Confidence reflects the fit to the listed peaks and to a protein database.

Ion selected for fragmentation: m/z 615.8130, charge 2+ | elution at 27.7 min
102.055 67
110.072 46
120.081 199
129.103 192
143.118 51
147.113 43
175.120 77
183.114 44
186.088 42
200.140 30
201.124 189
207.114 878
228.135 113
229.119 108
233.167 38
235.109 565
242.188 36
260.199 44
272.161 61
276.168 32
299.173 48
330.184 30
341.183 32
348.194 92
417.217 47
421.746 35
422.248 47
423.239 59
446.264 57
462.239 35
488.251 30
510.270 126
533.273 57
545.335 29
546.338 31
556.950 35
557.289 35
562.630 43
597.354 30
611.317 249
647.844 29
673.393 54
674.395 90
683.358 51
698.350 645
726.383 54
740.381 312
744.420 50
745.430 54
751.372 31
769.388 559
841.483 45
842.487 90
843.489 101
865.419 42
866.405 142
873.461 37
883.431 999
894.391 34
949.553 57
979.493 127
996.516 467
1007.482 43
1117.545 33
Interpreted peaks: 120.081 imm. F; 175.120 y1; 186.088 internal-NA; 200.140 internal-LN-CO; 207.114 a2; 228.135 internal-LN; 235.109 b2; 276.168 y2; 299.173 internal-LNA; 330.184 b3-H2O; 348.194 b3; 423.239 y3; 462.239 b4; 510.270 y4; 533.273 b5; 611.317 y5; 698.350 y6; 751.372 y7-H2O; 769.388 y7; 865.419 y8-H2O; 866.405 y8-NH3; 883.431 y8; 979.493 y9-NH3; 996.516 y9
What it could be:
  SFLNASTSFTR (0.99)
Modifications: none | Chemical formula: C54H83N15O18 | Error: +6.0 ppm | Residues the ladder does not order: S1-F2

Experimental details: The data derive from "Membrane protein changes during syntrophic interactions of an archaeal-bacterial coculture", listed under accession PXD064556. Organisms in this study: Nitratidesulfovibrio vulgaris str. Hildenborough and Methanococcus maripaludis S2. Conditions of this sample: material: whole cells; medium: CCMA medium, anaerobic, 37 °C; time: stationary phase. Cleavage enzyme: trypsin. Acquisition: HCD on Orbitrap Exploris 480.